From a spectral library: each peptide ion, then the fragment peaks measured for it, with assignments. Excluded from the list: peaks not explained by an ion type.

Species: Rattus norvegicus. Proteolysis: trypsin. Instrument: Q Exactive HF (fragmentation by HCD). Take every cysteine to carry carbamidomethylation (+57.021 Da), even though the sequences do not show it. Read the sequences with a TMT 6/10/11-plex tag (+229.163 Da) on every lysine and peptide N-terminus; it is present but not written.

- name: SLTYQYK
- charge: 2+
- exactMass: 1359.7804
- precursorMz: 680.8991
[1044.589,9] y6+
[985.531,12] b6+
[931.510,15] y5+
[830.464,12] y4+
[822.456,14] b5+
[694.401,8] b4+
[672.400,23] parent-H2O++ 13C
[671.904,22] parent-H2O++
[667.400,9] y3+
[539.342,14] y2+
[531.336,15] b3+
[430.288,12] b2+
[402.294,5] a2+
[376.276,47] y1+
[317.202,20] b1+
[289.208,5] a1+
[230.171,100] cleaved tag
[136.076,4] Y immonium
Posterior probability: 99%